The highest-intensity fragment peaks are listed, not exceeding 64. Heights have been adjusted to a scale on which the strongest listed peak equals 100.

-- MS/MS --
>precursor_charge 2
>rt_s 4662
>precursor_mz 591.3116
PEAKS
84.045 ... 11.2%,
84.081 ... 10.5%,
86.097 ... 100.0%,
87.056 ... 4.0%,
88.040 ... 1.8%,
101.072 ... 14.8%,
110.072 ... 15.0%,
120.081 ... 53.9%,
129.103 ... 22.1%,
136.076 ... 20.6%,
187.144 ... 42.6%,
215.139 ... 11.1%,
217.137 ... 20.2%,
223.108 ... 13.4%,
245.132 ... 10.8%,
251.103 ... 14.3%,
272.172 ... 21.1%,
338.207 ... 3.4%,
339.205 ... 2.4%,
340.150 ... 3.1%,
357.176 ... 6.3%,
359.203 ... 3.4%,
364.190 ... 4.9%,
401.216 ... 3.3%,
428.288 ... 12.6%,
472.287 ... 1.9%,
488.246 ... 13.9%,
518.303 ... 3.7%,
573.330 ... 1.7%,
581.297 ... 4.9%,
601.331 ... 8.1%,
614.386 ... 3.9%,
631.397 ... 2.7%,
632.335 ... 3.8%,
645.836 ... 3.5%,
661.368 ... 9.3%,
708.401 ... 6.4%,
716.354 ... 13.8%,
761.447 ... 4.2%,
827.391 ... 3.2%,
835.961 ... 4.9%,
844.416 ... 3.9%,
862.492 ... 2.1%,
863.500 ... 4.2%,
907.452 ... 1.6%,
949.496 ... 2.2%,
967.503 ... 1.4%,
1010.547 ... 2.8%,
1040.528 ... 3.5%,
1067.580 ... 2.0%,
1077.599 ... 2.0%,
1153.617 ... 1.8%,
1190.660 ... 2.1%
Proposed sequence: [Gln->pyro-Glu]-QLLQDISEPR, almost certain, 99%
Modifications: cyclisation to pyroglutamate on the N-terminus
Calculated monoisotopic mass: 1180.6088 Da
Precursor error: -0.1 ppm
Explained intensity: 38%
Neutral mass: 1180.609 Da
Order not fixed by the main ion series: Q1-L3, P9-R10
Identified fragments:
| m/z | ion |
|---|---|
| 84.045 | a1 |
| 86.097 | imm(L/I) |
| 88.040 | imm(D) |
| 101.072 | imm(Q) |
| 272.172 | y2 |
| 338.207 | b3 |
| 357.176 | internal-LQD |
| 401.216 | y3 |
| 488.246 | y4 |
| 581.297 | b5 |
| 601.331 | y5 |
| 716.354 | y6 |
| 827.391 | y7-NH3 |
| 844.416 | y7 |

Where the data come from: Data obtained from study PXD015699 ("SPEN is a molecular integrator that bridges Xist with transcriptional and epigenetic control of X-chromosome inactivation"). Organism of origin: Mus musculus. Conditions of this sample: material: nuclear extract; extract: GFP-trap immunoprecipitate. Digest: trypsin. Instrument used: Q Exactive HF-X. Fragmentation used: HCD.